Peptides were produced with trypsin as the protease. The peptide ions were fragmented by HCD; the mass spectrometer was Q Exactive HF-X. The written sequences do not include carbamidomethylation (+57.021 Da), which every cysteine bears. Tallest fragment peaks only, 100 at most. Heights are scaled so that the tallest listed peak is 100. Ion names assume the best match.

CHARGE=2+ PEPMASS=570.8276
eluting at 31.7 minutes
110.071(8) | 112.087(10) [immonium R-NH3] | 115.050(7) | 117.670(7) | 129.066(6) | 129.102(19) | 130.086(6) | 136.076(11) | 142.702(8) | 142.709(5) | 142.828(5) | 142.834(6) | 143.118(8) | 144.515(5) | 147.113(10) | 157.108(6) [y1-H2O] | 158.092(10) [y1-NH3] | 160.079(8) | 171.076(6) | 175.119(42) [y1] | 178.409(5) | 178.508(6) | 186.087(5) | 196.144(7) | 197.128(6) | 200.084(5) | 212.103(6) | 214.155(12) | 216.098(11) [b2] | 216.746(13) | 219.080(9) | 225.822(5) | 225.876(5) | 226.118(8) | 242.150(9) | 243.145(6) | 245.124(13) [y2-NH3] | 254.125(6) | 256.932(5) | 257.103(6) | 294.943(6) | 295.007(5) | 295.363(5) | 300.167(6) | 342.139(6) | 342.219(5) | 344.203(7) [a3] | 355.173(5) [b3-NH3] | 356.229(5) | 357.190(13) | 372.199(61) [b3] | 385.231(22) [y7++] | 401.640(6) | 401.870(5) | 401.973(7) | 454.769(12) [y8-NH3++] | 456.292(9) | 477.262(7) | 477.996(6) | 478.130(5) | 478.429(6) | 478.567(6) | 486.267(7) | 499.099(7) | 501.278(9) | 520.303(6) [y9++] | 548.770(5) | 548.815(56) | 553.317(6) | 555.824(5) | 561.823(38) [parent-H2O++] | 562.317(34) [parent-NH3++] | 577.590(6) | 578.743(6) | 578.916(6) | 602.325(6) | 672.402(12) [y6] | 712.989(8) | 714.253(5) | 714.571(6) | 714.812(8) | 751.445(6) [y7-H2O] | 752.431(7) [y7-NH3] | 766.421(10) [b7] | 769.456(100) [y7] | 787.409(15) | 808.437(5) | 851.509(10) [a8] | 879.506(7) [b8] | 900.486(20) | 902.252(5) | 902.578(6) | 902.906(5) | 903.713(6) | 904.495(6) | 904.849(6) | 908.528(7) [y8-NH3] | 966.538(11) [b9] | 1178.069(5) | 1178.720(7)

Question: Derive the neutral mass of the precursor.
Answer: It is 1139.641 Da, since (m/z − 1.00728) × 2 gives that value.

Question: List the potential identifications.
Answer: TNRPPLSISR [0.99]

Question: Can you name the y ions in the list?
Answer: y1, y6, y7 and y9.

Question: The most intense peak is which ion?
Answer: m/z 769.456, ion y7, the last 7 residues (PPLSISR), charge 1+.

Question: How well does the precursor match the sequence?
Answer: Error -0.4 ppm vs. calculated m/z 570.8278.

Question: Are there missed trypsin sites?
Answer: Zero missed sites.